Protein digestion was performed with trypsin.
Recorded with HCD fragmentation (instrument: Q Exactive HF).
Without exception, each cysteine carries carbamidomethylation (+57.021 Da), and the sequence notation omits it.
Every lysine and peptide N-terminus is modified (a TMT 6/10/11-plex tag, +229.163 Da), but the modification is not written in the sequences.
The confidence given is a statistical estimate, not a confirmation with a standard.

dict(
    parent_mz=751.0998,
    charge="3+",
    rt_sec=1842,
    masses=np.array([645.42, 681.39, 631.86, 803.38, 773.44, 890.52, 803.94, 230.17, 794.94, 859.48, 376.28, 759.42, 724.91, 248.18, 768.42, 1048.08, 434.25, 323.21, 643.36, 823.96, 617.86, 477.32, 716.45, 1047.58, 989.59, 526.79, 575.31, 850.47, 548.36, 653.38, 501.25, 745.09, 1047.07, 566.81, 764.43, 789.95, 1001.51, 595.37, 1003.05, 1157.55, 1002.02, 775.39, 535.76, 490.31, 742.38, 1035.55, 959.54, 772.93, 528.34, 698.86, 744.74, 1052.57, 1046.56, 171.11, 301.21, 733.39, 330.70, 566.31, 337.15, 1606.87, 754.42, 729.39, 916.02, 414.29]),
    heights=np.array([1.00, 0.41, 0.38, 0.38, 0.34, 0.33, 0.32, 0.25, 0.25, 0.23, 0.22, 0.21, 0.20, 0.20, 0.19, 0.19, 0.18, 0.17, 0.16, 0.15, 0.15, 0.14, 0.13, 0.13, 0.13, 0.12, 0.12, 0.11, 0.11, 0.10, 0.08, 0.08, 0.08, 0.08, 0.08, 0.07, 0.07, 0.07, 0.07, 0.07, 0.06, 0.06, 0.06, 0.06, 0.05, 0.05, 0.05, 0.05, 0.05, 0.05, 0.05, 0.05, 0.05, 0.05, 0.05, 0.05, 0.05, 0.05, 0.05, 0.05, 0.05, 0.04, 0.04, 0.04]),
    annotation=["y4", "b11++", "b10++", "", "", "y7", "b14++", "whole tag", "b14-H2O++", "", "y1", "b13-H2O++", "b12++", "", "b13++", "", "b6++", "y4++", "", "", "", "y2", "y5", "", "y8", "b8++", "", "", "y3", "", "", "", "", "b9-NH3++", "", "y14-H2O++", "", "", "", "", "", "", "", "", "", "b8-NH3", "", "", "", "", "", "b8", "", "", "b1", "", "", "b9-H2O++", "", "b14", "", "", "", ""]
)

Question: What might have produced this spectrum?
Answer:
* ATPRPDANPLVSSAPATK (prob. 99%)